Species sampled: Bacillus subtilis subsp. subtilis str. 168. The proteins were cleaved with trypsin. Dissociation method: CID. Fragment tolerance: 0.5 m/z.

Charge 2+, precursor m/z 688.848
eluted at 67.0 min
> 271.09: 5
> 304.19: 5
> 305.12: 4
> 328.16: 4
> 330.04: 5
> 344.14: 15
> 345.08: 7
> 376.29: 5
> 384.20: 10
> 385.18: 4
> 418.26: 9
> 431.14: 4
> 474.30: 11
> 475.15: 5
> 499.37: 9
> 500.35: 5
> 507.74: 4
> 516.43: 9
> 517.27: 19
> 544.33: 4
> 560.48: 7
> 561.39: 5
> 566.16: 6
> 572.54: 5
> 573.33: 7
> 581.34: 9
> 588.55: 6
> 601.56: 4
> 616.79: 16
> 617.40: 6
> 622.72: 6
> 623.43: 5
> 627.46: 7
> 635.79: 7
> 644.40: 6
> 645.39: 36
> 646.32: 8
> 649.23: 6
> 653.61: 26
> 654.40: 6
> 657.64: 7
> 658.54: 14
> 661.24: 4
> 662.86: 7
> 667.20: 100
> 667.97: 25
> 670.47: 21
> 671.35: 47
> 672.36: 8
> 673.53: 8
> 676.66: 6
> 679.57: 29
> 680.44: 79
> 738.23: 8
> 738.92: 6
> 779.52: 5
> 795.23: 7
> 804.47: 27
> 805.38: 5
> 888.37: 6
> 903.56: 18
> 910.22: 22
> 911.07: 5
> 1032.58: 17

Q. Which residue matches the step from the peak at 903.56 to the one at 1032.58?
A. Observed difference: 129.02. Matching residue: glutamate (E). Residue mass: 129.04.

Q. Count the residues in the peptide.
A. A total of 12 residues.

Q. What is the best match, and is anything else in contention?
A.
1. [Carbamyl]-TAEEVDEALTKK | 0.85

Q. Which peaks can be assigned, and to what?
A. y3+ (376.29), b4+ (474.30), y9++ (517.27), y5+ (560.48), b5+ (573.33), y10++ (581.34), y11++ (616.79), b6-H2O+ (670.47), y7+ (804.47), y7+ isotope (805.38), b8+ (888.37), y8+ (903.56), y9+ (1032.58)

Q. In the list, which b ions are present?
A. b4, b5 and b8.